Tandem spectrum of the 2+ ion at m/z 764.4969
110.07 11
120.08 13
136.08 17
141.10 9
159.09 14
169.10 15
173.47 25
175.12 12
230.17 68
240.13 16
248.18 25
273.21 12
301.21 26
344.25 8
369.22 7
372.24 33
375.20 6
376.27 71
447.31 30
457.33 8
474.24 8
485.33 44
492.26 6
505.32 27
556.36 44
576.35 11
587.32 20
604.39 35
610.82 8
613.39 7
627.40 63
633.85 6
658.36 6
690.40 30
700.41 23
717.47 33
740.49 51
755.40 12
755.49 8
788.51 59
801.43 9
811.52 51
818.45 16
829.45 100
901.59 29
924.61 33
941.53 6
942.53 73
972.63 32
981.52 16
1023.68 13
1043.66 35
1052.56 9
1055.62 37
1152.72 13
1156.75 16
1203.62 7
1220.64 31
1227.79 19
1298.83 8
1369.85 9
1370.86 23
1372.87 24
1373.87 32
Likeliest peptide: (+229.16)-AALAAIAIVEK(+229.16)
How sure: secure, 99%
Modified residues: a TMT 6/10/11-plex tag on the N-terminus and a TMT 6/10/11-plex tag on K11
Elemental formula: C65[13C]8H128N14[15N]2O18
Calculated monoisotopic mass: 1526.9802 Da
Error: -0.6 ppm
Matched intensity: 53%
Bonds covered: 10 of 10
Species: Chaetomium thermophilum
Measured neutral mass: 1526.979 Da
Fragment ions:
376.27: y1
230.17: tag ion
627.40: b5
788.51: y5
811.52: b7
740.49: b6
485.33: b3
556.36: b4
604.39: y3
1043.66: y8
924.61: b8
372.24: b2
717.47: y4
972.63: y7
901.59: y6
505.32: y2
301.21: b1
1227.79: y10
1156.75: y9
1023.68: b9
1152.72: b10
273.21: a1
344.25: a2
755.49: parent-H2O 2+
457.33: a3

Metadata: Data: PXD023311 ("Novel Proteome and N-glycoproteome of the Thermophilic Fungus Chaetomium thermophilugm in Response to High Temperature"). Sampled organism(s): Thermochaetoides thermophila. Protease: trypsin. Instrument and fragmentation method: Q Exactive Plus, HCD.